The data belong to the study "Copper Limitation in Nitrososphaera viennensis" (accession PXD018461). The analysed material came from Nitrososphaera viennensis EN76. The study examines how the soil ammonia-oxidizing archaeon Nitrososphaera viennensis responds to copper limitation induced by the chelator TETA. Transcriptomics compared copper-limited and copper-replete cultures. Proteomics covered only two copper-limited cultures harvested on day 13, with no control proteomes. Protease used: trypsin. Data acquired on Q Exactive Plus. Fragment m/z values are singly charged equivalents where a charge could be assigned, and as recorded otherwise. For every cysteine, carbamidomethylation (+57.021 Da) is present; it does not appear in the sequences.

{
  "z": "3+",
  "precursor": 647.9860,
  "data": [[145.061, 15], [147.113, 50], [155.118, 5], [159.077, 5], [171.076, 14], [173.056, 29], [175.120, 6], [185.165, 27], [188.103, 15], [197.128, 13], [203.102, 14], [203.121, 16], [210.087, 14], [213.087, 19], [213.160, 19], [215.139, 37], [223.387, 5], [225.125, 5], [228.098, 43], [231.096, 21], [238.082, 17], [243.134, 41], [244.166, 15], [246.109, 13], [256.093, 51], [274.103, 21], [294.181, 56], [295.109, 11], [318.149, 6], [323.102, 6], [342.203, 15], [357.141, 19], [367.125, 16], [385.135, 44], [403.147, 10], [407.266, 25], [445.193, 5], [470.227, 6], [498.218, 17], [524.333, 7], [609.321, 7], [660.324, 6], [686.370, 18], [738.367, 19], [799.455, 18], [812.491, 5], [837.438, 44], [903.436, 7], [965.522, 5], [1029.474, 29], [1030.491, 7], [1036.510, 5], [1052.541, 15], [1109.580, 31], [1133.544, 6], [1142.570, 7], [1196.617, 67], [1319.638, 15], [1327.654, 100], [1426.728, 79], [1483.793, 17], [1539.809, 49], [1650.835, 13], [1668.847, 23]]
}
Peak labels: y12 1327.654 | y13 1426.728 | y11 1196.617 | y2 294.181 | b3-H2O 256.093 | y1 147.113 | y14 1539.809 | b4-H2O 385.135 | y7 837.438 | int(EL) 243.134 | int(EL-CO) 215.139 | y10 1109.580 | b2 173.056 | int(LV-CO) 185.165 | y3 407.266 | y15 1668.847 | int(TE) 231.096 | b3 274.103 | int(LV) 213.160 | y6 738.367 | int(TE-H2O) 213.087 | b5-H2O 498.218 | a2 145.061 | int(ELV) 342.203 | int(TE-CO) 203.102 | y15-H2O 1650.835 | a3 246.109 | b4 403.147 | y5 609.321 | int(VMS) 318.149 | y8 965.522 | int(GT) 159.077 | int(ESDI) 445.193 | int(EL-H2O) 225.125
Plausible peptides: {"DGTELVMSGSKVESDIFK": "99%"}
Mods: none | Molecular formula: C83H136N20O31S | Calculated monoisotopic mass: 1940.9401 Da | Precursor mass error: -2.0 ppm | Share of listed intensity explained: 72% | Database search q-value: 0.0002 | Source protein: Uncharacterized protein (NVIE_005330, A0A060HDC1) | Protein positions: 161-178 | Neutral mass: 1940.936 Da | Order not fixed by the main ion series: D1-G2, G9-S10, S14-D15